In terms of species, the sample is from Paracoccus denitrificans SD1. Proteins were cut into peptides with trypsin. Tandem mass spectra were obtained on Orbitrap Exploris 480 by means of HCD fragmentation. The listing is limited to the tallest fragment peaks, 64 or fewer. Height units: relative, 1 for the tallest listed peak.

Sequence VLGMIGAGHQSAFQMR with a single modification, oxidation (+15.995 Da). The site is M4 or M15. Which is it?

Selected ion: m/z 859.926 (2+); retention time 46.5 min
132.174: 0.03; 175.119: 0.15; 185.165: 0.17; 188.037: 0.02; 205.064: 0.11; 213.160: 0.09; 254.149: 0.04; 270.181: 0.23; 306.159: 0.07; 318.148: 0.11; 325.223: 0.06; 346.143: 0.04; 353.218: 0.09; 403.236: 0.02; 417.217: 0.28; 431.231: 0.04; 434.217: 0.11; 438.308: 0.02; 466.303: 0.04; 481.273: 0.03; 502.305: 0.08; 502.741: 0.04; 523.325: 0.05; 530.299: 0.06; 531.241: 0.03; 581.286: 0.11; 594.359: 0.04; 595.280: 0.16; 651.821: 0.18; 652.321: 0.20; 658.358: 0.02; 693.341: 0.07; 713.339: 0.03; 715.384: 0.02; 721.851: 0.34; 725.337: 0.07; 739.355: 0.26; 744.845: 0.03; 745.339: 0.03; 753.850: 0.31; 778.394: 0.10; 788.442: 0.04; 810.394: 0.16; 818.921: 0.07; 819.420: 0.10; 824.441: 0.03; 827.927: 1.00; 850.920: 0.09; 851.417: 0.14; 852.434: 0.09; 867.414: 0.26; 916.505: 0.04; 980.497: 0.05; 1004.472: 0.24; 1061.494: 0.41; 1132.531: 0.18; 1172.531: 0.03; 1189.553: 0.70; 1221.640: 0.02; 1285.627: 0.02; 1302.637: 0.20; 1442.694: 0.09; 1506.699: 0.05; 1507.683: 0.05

The observation of b4+ at 417.217, y9+ at 1061.494 and y11+ at 1189.553 is consistent with M4 and inconsistent with M15. M4 is the site: VLGM[Oxidation]IGAGHQSAFQMR.

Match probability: 99%
Annotation: 175.119 -> y1+, 185.165 -> a2+, 205.064 -> internal-GM[Oxidation], 213.160 -> b2+, 270.181 -> b3+, 306.159 -> y2+, 318.148 -> internal-LGM[Oxidation], 353.218 -> b4-CH4SO+, 417.217 -> b4+, 431.231 -> internal-LGM[Oxidation]I, 434.217 -> y3+, 466.303 -> b5-CH4SO+, 502.305 -> a5+, 502.741 -> y8++, 523.325 -> b6-CH4SO+, 530.299 -> b5+, 581.286 -> y4+, 594.359 -> b7-CH4SO+, 595.280 -> y11++, 651.821 -> y12++, 652.321 -> y5+, 658.358 -> b7+, 693.341 -> y13-CH4SO++, 715.384 -> b8+, 721.851 -> y14-CH4SO++, 725.337 -> y13++, 739.355 -> y6+, 744.845 -> y14-H2O++, 745.339 -> y14-NH3++, 753.850 -> y14++, 778.394 -> y15-CH4SO++, 788.442 -> b9-CH4SO+, 810.394 -> y15++, 824.441 -> a9+, 827.927 -> p-CH4SO++, 850.920 -> p-H2O++, 851.417 -> p-NH3++, 852.434 -> b9+, 867.414 -> y7+, 916.505 -> b10-CH4SO+, 980.497 -> b10+, 1004.472 -> y8+, 1061.494 -> y9+, 1132.531 -> y10+, 1172.531 -> y11-NH3+, 1189.553 -> y11+, 1221.640 -> b13-CH4SO+, 1285.627 -> b13+, 1302.637 -> y12+, 1442.694 -> y14-CH4SO+, 1506.699 -> y14+